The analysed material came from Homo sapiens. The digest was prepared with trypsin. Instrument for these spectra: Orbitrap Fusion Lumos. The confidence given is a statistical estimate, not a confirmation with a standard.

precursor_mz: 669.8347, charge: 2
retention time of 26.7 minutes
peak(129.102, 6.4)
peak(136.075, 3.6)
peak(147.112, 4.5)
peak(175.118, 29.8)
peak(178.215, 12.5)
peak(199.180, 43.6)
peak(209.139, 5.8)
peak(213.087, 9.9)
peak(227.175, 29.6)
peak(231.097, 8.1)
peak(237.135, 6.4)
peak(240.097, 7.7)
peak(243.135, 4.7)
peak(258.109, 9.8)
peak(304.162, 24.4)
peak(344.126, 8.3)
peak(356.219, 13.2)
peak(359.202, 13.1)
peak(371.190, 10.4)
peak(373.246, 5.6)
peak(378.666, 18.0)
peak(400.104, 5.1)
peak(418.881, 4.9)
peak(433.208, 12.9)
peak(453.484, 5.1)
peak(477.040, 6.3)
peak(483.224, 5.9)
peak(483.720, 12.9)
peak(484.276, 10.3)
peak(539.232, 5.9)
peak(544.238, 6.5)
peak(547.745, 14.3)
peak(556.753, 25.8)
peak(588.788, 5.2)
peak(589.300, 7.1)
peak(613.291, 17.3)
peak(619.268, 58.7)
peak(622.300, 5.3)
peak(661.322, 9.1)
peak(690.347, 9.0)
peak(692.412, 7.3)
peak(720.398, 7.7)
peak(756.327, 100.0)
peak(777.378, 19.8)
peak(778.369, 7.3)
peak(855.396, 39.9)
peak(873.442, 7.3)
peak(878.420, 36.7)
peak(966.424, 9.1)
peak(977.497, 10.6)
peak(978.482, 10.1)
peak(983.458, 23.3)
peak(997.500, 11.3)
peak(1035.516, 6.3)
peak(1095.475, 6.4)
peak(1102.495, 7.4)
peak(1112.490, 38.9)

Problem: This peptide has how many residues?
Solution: The peptide has 11 residues.

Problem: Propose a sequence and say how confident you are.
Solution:
- LLEQVHGEEER, 99%

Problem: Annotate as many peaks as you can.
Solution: y_1 = 175.118, y_2 = 304.162, y_3 = 433.208, y_5 = 619.268, y_6 = 756.327, y_6²⁺ = 378.666, y_7 = 855.396, y_8 = 983.458, y_9 = 1112.490, y_9²⁺ = 556.753, y_10²⁺ = 613.291, b_2 = 227.175, b_3 = 356.219, b_4 = 484.276, b_6 = 720.398, b_9 = 1035.516, y_4-H2O = 544.238, y_8-NH3 = 966.424, y_8-H2O²⁺ = 483.224, y_8-NH3²⁺ = 483.720, y_9-NH3 = 1095.475, y_9-H2O²⁺ = 547.745, a_2 = 199.180, a_6 = 692.412, prec-NH3²⁺ = 661.322, int. VH-CO = 209.139, int. VH = 237.135, int. EQ-H2O = 240.097, int. LE = 243.135, int. EQ = 258.109, int. LEQ = 371.190